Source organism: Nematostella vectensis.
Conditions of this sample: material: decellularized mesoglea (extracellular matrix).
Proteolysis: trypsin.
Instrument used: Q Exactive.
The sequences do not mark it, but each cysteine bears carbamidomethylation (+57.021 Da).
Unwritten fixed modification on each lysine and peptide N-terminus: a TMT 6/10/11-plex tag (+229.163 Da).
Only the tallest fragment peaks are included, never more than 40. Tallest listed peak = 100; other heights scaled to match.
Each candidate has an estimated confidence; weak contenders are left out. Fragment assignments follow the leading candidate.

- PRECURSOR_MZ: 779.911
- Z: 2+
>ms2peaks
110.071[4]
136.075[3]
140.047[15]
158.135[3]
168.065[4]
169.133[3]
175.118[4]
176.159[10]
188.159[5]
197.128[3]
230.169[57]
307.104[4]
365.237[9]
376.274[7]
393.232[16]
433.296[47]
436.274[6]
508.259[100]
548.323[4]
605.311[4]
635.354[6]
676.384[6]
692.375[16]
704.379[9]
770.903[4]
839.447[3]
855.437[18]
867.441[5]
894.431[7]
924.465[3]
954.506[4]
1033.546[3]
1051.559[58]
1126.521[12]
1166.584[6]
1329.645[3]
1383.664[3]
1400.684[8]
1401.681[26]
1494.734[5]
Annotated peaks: y1+ +K (376.274), y2+ +G (433.296), y3+ +D (548.323), y4+ +S (635.354), y5+ +G (692.375), y6+ +Y (855.437), y7+ +V (954.506), y8+ +P (1051.559), y9+ +D (1166.584), b1+ +Y (393.232), b2+ +D (508.259), b3+ +P (605.311), b4+ +V (704.379), b5+ +Y (867.441), b6+ +G (924.465), b8+ +SD (1126.521), y8-H2O+ (1033.546), a1+ (365.237), a4+ (676.384), a5+ (839.447), precursor-H2O++ (770.903), int. PV-CO (169.133), int. PV (197.128), immonium Y (136.075), tag ion (230.169)
Ranking:
1. YDPVYGSDGK: 99%
Modified residues: only the fixed ones
Monoisotopic mass: 1557.8081 Da
Measured neutral mass: 1557.807 Da
Specificity: one end was not made by the enzyme
Order not fixed by the main ion series: none